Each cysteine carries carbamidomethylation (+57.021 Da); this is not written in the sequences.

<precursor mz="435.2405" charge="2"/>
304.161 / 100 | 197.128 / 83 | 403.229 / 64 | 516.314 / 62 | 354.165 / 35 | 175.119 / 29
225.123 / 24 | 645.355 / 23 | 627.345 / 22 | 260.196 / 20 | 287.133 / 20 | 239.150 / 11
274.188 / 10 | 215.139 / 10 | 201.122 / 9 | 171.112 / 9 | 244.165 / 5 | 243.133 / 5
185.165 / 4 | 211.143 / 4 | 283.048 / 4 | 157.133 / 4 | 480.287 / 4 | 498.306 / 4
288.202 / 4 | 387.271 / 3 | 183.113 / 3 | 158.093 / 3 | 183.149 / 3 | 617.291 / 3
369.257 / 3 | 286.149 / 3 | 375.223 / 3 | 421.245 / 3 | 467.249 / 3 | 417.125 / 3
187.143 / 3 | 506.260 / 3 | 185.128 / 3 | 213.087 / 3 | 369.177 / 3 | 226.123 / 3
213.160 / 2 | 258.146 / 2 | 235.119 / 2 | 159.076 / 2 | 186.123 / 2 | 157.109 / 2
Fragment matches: 304.16 = y2+ +RE, 403.23 = y3+ +V, 516.31 = y4+ +L, 645.36 = y5+ +E, 225.12 = b2+ +(-17.03)-QL, 354.17 = b3+ +E, 467.25 = b4+ +L, 286.15 = y2-H2O+, 287.13 = y2-NH3+, 498.31 = y4-H2O+, 627.35 = y5-H2O+, 197.13 = a2+, 185.17 = int. LV-CO, 213.16 = int. LV, 215.14 = int. LE-CO, 243.13 = int. LE
Top hit: (-17.03)-QLELVRE [high, 98%]
PTMs: cyclisation to pyroglutamate on the N-terminus | Error: +1.2 ppm | Intensity explained: 74% | Cleavages seen: 4 of 6 | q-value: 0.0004 | Source protein: Parvulin-like PPIase (SPO0058, Q5LWL7) | Taxon: Ruegeria pomeroyi | Measured neutral mass: 868.466 Da

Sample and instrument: The study covers Alteromonas macleodii and Ruegeria pomeroyi DSS-3. Sample details: strain: DSS-3; material: cells; medium: acetate. Digestion of the proteins employed trypsin. Acquired on Orbitrap Fusion.